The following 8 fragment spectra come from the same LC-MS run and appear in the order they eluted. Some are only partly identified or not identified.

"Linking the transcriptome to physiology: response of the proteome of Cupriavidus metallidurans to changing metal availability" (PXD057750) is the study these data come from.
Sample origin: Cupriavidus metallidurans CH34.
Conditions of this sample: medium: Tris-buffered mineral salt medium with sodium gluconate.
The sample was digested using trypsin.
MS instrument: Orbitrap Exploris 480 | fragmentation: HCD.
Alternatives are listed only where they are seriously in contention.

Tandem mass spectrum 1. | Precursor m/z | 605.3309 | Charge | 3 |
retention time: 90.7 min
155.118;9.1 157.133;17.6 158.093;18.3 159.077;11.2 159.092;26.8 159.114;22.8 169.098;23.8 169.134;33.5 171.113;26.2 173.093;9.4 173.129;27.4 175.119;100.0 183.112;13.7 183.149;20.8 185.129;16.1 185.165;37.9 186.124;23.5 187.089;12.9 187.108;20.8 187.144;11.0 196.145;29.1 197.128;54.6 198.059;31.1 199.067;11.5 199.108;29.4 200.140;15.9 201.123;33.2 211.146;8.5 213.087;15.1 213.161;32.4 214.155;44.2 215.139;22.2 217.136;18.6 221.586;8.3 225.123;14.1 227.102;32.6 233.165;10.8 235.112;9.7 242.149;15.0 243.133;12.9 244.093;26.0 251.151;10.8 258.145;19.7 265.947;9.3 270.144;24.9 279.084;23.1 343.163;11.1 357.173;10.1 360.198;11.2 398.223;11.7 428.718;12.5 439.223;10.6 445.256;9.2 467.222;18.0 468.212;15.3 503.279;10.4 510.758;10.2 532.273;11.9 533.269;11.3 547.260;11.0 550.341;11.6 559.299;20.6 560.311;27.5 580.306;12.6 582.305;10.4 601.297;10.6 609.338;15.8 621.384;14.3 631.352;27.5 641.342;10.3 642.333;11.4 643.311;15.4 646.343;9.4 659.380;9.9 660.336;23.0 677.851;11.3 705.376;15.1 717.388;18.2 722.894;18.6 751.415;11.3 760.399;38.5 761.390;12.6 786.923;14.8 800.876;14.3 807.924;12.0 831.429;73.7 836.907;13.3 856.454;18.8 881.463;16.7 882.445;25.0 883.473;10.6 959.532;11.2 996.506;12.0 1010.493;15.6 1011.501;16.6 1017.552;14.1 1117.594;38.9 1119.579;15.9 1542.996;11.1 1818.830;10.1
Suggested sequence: QIGADLVTK(+57.02)AEASIANR
Estimated probability: 0.60
Lower-ranked matches: none
What each peak is: 175.119 y1 | 831.429 y8 | 214.155 a2 | 1117.594 y10 | 760.399 y7 | 631.352 y6 | 560.311 y5 | 244.093 internal-GAD | 559.299 y10++ | 722.894 y13++ | 158.093 y1-NH3 | 467.222 b5-H2O | 468.212 b5-NH3 | 242.149 b2 | 786.923 y15++ | 225.123 b2-NH3 | 580.306 b6-H2O | 360.198 y3 | 357.173 internal-IGAD

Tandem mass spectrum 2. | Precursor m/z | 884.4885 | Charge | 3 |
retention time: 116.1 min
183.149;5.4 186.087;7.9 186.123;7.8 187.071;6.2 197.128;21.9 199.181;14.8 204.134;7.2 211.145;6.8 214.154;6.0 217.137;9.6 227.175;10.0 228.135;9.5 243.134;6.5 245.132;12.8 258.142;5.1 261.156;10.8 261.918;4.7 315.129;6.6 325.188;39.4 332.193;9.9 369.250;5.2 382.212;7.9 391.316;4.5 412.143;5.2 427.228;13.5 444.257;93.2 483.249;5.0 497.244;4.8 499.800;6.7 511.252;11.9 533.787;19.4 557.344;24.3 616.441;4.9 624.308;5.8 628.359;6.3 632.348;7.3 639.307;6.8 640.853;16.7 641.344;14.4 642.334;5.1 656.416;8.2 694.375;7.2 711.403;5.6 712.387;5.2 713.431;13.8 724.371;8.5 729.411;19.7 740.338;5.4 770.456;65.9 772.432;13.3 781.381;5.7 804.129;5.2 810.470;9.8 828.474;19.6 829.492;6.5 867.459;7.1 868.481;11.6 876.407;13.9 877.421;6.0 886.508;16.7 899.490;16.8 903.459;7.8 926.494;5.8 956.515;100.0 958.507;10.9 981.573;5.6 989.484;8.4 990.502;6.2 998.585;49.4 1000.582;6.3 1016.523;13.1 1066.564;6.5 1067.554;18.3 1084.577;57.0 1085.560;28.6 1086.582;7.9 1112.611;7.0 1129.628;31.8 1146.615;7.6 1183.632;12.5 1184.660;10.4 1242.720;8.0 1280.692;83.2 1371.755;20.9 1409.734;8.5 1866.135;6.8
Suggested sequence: LITDK(+57.02)TVGIMLEPVQGEGGVIPATR
Estimated probability: 0.65
Lower-ranked matches: none
What each peak is: 956.515 y10 | 444.257 y4 | 1280.692 y13 | 770.456 y8 | 1084.577 y11 | 998.585 b9 | 325.188 internal-PVQ | 1129.628 b10 | 557.344 y5 | 197.128 internal-PV | 1371.755 b12 | 729.411 b6 | 828.474 b7 | 533.787 y11-H2O++ | 1067.554 y11-NH3 | 899.490 y9 | 640.853 y13++ | 199.181 a2 | 713.431 y7 | 427.228 y4-NH3 | 245.132 internal-IM | 1183.632 y12 | 511.252 internal-PVQGE | 868.481 b8-NH3 | 227.175 b2 | 810.470 b7-H2O | 217.137 internal-IM-CO | 228.135 internal-VQ | 1409.734 y14 | 656.416 y6 | 1242.720 b11 | 186.087 internal-QG | 632.348 y13-NH3++ | 1112.611 b10-NH3 | 211.145 internal-IP | 499.800 b9++ | 315.129 internal-QGE | 1066.564 y11-H2O | 243.134 internal-LE | 628.359 b5 | 187.071 internal-GE | 711.403 b6-H2O | 981.573 b9-NH3 | 183.149 internal-IP-CO | 712.387 b6-NH3 | 258.142 internal-TVG

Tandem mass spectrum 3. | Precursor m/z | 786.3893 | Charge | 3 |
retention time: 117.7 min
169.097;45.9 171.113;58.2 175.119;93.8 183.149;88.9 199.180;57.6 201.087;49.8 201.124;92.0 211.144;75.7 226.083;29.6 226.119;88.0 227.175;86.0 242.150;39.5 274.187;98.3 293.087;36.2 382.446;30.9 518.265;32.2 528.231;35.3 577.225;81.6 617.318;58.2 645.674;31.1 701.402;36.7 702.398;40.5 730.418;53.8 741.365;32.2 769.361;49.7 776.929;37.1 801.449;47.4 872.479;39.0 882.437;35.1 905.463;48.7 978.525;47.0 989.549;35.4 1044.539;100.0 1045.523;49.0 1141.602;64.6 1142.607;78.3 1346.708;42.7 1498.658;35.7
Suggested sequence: VAPQLEVEGEMQGDAALVEDVR picked at isotope +2
Estimated probability: 0.90
Lower-ranked matches: none
Theoretical neutral mass: 2354.1424 Da | Share of listed intensity explained: 30% | Species: Cupriavidus metallidurans | Order not shown by the fragments: V1-A2, P3-Q12, G13-D14, E19-D20
What each peak is: 1044.539 y10 | 274.187 y2 | 175.119 y1 | 171.113 b2 | 617.318 y5 | 730.418 y6 | 905.463 b9-H2O | 801.449 y7 | 872.479 y8 | 518.265 y4

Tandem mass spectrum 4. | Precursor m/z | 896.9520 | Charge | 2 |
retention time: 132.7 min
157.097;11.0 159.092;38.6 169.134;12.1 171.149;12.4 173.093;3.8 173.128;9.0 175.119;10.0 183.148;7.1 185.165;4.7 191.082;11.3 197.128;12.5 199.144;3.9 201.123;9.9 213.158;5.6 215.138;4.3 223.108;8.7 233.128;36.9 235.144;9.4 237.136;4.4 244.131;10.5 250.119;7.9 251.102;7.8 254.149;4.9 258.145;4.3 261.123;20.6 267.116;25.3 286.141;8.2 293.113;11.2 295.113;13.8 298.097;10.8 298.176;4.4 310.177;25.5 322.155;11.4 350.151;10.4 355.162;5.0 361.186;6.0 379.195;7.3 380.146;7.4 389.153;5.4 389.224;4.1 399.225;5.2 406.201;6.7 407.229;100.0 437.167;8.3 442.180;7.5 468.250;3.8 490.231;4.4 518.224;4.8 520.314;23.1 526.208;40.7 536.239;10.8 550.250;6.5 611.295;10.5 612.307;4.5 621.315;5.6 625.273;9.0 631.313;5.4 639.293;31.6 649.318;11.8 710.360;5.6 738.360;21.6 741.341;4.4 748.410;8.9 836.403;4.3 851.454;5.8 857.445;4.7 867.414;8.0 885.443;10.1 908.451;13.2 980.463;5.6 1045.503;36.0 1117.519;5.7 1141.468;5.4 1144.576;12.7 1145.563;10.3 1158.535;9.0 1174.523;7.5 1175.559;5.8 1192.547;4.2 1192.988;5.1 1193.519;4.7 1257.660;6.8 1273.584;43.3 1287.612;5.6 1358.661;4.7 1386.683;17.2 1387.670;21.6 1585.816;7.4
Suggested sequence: VGSYELVHC(+57.02)LDIPYK
Estimated probability: 0.99
Lower-ranked matches: none
Theoretical neutral mass: 1791.8866 Da | Mass error: +1.6 ppm | Share of listed intensity explained: 40% | Species: Cupriavidus metallidurans | Order not shown by the fragments: V1-G2, Y4-E5, L10-D11, Y14-K15
What each peak is: 407.229 y3 | 1273.584 b11 | 526.208 internal-HC(+57.02)LD | 1045.503 y8 | 310.177 y2 | 520.314 y4 | 1386.683 b12 | 908.451 y7 | 1144.576 y9 | 649.318 b6 | 157.097 b2 | 536.239 b5 | 244.131 b3 | 885.443 b8 | 748.410 y6 | 437.167 internal-GSYE | 380.146 internal-SYE | 1257.660 y10 | 631.313 b6-H2O | 518.224 b5-H2O | 857.445 a8

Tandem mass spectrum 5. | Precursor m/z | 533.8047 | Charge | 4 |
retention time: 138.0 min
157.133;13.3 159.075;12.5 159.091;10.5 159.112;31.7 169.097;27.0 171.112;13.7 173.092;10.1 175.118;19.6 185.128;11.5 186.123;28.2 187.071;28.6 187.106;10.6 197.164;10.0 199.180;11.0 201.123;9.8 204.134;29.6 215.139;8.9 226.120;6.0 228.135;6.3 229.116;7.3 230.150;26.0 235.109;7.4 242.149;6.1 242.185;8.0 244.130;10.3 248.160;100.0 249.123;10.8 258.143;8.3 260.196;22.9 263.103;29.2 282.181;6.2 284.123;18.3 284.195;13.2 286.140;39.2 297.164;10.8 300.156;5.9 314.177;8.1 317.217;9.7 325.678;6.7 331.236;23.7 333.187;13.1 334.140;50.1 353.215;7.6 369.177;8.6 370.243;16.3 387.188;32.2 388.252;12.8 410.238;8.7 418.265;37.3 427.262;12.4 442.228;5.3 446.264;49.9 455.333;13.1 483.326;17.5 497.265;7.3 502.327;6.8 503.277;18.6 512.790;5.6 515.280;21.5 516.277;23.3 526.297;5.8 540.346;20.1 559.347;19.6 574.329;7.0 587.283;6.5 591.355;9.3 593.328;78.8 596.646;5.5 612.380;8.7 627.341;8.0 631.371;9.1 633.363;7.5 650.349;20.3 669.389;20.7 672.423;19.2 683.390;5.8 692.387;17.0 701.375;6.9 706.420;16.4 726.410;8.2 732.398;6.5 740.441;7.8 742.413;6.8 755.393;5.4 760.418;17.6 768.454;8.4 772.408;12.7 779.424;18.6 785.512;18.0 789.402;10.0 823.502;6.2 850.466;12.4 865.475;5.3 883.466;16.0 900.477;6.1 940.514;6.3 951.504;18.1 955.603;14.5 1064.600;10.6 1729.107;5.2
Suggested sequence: K(+57.02)IAGLGEVDKITASVFDALK
Estimated probability: 0.35
Lower-ranked matches: (+57.02)-KIAGLGEVDKITASVFDALK (prob. 0.30); KIAGLGEVDK(+57.02)ITASVFDALK (prob. 0.10)
The doubt is over which residue is modified.
What each peak is (first sequence): 593.328 y5 | 334.140 internal-FDA | 446.264 y4 | 286.140 internal-GEV | 331.236 y3 | 260.196 y2 | 540.346 b5 | 779.424 y7 | 951.504 y9 | 692.387 y6 | 370.243 b3 | 850.466 y8 | 427.262 b4 | 297.164 y5++ | 1064.600 y10 | 591.355 b11++ | 410.238 b4-NH3 | 258.143 internal-ASV | 726.410 b7 | 242.185 y2-H2O | 353.215 b3-NH3 | 633.363 b12-NH3++ | 228.135 internal-GLG | 940.514 b9 | 282.181 b2-NH3 | 242.149 internal-IAG | 300.156 internal-LGE | 526.297 b10-NH3++

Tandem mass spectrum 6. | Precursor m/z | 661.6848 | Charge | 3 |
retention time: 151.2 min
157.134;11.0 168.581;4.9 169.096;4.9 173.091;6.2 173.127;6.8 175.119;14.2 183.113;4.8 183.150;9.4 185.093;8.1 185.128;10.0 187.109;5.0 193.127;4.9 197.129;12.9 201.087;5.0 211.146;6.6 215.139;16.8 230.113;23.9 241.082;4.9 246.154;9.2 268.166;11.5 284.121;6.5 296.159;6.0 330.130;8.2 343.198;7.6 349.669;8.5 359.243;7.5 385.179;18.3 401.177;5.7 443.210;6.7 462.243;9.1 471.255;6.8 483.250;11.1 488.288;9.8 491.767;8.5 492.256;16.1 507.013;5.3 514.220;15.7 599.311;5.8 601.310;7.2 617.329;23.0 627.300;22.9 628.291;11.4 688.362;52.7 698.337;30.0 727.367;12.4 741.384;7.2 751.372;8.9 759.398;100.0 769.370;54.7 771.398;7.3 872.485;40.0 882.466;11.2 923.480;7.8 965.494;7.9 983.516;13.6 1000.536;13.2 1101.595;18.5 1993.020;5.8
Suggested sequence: PSAEELAAITQLAAEEIAR
Estimated probability: 0.99
Lower-ranked matches: none
Theoretical neutral mass: 1982.0320 Da | Mass error: +0.3 ppm | Share of listed intensity explained: 78% | Species: Cupriavidus metallidurans | Order not shown by the fragments: P1-S2, A3-E4
What each peak is: 759.398 y7 | 769.370 b8 | 688.362 y6 | 872.485 y8 | 698.337 b7 | 230.113 internal-TQ | 617.329 y5 | 627.300 b6 | 1101.595 y10 | 385.179 b4 | 215.139 internal-IT | 492.256 y9-NH3++ | 514.220 b5 | 175.119 y1 | 983.516 b10 | 1000.536 y9 | 197.129 internal-IT-H2O | 882.466 b9 | 157.134 internal-LA-CO | 185.128 internal-LA | 488.288 y4 | 246.154 y2 | 751.372 b8-H2O | 491.767 y9-H2O++ | 330.130 internal-AEE | 185.093 b2 | 965.494 b10-H2O | 343.198 internal-ITQ | 359.243 y3 | 741.384 y7-H2O | 471.255 y4-NH3 | 173.091 internal-AE-CO | 599.311 y5-H2O | 201.087 internal-AE

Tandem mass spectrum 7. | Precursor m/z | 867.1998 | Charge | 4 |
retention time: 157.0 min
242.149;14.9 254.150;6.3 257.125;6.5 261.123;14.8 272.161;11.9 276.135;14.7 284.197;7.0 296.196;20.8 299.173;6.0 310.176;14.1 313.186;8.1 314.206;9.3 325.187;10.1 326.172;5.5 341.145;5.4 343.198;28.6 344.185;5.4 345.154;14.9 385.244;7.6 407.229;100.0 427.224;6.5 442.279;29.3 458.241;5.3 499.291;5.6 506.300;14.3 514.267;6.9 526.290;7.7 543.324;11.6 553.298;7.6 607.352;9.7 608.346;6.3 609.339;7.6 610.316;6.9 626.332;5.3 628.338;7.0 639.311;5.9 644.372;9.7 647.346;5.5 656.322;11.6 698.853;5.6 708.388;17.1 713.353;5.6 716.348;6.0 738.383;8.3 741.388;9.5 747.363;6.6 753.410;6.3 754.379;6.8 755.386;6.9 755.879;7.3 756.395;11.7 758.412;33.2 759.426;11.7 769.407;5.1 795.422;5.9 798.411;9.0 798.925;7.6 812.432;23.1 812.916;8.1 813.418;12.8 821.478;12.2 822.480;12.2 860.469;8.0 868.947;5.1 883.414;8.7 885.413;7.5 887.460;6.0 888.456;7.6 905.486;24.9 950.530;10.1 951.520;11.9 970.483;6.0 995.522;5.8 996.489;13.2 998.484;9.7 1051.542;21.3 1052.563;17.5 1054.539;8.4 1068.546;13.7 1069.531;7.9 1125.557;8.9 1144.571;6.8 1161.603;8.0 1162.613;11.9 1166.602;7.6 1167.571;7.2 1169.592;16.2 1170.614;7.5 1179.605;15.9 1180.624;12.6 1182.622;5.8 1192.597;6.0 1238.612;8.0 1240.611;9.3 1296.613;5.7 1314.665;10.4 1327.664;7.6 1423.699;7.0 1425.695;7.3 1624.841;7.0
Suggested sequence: TQLVAEGIAALQC(+57.02)GAFHISTAGVTYFNTTPIGR picked at isotope +1
Estimated probability: 0.90
Lower-ranked matches: none
Theoretical neutral mass: 3463.7558 Da | Share of listed intensity explained: 26% | Species: Cupriavidus metallidurans | Order not shown by the fragments: T1-L3, V4-T20, A21-V23, P30-R33
What each peak is: 758.412 y7 | 442.279 y4 | 343.198 b3 | 905.486 y8 | 1169.592 y10 | 242.149 internal-GIA | 276.135 internal-GAF | 1068.546 y9 | 272.161 y5++ | 543.324 y5 | 325.187 b3-H2O | 644.372 y6 | 741.388 y7-NH3 | 313.186 internal-ALQ | 526.290 y5-NH3 | 888.456 y8-NH3 | 284.197 internal-LVA | 887.460 y8-H2O | 795.422 b8-NH3 | 698.853 y13++ | 326.172 b3-NH3 | 626.332 y11-NH3++

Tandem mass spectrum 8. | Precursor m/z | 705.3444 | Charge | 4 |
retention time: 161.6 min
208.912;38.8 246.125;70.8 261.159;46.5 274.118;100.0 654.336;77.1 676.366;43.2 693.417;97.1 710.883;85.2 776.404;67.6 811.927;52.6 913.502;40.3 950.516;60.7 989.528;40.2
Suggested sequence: SWISMEDYAIAMLDEIEQPK(+57.02)HVR
Estimated probability: 0.30
Lower-ranked matches: SWISMEDYAIAMLDEIEQPKH(+57.02)VR (prob. 0.10)
The doubt is over which residue is modified.
What each peak is (first sequence): 274.118 b2 | 693.417 y5 | 710.883 y11++ | 654.336 y10++ | 246.125 a2 | 776.404 y12++ | 950.516 y7 | 811.927 y13++